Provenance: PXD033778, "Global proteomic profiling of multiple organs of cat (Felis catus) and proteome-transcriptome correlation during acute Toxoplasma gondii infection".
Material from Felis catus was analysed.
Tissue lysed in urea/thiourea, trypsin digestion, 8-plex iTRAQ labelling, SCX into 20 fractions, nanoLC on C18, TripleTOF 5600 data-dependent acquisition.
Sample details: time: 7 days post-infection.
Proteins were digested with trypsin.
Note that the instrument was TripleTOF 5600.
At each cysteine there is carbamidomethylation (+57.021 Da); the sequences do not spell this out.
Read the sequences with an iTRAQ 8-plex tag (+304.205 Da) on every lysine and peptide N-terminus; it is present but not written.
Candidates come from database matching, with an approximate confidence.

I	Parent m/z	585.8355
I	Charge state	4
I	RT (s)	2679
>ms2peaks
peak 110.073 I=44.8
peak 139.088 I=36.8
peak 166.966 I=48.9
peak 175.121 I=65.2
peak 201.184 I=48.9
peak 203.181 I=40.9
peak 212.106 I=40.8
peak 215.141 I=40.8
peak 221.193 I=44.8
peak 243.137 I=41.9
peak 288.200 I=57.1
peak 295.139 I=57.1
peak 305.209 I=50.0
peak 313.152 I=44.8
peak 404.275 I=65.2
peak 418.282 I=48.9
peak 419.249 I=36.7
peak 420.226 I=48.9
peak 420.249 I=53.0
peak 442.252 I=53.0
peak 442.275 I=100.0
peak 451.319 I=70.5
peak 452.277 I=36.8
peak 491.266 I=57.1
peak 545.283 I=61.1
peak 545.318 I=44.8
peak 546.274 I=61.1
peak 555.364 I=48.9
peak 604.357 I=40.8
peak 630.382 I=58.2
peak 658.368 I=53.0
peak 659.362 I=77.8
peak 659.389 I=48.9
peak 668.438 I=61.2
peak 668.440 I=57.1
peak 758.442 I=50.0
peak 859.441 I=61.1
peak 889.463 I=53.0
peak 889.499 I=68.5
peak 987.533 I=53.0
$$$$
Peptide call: HILVTSAPNTIMVLELER 90%
Mods: only the fixed ones
Precursor mass error: -2.6 ppm
Explained intensity: 26%
Bonds covered: 7 of 17
Assignments: 175.121 y1, 659.362 y5, 758.442 y6, 889.499 y7, 442.275 b1, 555.364 b2, 668.440 b3, 313.152 int. PNT, 110.073 immonium H